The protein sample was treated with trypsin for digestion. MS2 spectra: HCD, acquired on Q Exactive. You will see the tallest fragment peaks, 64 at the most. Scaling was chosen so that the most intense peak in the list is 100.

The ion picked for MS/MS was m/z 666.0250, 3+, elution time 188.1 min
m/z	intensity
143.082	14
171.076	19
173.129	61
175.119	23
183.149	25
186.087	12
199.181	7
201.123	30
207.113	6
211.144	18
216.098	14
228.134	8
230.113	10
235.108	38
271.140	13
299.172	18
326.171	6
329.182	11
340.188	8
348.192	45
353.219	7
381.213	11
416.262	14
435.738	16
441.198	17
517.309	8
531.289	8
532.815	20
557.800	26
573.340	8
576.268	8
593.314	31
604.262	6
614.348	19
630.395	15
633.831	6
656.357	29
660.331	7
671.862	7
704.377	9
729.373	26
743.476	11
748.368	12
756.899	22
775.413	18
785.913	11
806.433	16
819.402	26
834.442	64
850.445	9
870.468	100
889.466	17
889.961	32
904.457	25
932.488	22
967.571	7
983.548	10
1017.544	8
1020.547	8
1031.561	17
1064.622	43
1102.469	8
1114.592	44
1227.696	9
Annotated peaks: 173.13 a2+, 175.12 y1+, 201.12 b2+, 326.17 internal PID, 329.18 b3+, 441.20 internal PIDD, 517.31 y4+, 532.82 y9++, 604.26 internal PIDDY, 614.35 y10++, 630.40 y5+, 671.86 y11++, 729.37 y12++, 743.48 y6+, 785.91 y13++, 834.44 y14++, 889.47 y15-H2O++, 889.96 y15-NH3++, 967.57 y8+, 1064.62 y9+, 1227.70 y10+
Peptide: TVQPIDDYPSHLLQTLR
Probability correct: 0.99
Modified residues: none; Formula: C89H142N24O28; Precursor error: +5.3 ppm; Share of listed intensity explained: 36%; Bond coverage: 12 of 16; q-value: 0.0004; Measured neutral mass: 1995.053 Da